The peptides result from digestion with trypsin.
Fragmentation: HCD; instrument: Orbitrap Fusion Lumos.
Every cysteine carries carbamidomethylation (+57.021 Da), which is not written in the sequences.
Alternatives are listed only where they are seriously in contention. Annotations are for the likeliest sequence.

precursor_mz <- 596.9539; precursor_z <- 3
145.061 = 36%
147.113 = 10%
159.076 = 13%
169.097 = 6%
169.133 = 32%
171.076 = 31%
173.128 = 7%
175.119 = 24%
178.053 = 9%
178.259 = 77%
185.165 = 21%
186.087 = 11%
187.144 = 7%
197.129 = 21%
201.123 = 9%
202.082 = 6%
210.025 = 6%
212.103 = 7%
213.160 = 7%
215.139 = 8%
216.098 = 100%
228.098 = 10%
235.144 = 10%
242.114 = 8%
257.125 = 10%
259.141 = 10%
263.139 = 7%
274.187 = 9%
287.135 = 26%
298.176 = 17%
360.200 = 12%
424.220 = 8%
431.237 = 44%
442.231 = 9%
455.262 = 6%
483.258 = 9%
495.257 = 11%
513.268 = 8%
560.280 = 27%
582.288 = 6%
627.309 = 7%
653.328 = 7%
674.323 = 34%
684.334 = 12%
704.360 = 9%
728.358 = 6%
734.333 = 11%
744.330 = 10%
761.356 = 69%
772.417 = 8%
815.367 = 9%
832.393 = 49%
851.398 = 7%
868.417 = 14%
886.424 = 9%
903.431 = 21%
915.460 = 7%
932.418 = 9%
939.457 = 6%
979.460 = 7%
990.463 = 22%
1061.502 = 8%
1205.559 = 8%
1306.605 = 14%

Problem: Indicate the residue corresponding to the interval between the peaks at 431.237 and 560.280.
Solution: Gap of 129.043 observed, consistent with residue mass 129.043 for glutamate (E).

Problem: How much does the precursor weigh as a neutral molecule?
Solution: Evaluating 3 × (m/z − 1.00728) gives 1787.840 Da.

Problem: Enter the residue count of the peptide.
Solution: Peptide length = 20 residues.

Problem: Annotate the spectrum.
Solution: {"b2": 145.061, "y1": 175.119, "GSA internal": 216.098, "ANA internal": 257.125, "GAAS internal": 287.135, "PVT internal": 298.176, "y3": 360.200, "y4": 431.237, "y5": 560.280, "b7-H2O": 582.288, "y6": 674.323, "b9": 728.358, "y7-NH3": 744.330, "y7": 761.356, "y8-NH3": 815.367, "y8": 832.393, "b11-H2O": 868.417, "b11": 886.424, "y9": 903.431, "b12-H2O": 939.457, "y10": 990.463, "y11": 1061.502}

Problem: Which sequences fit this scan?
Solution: SGSAPVTGAASAASNEANAR
Estimated confidence: 0.98
Other contenders: nothing close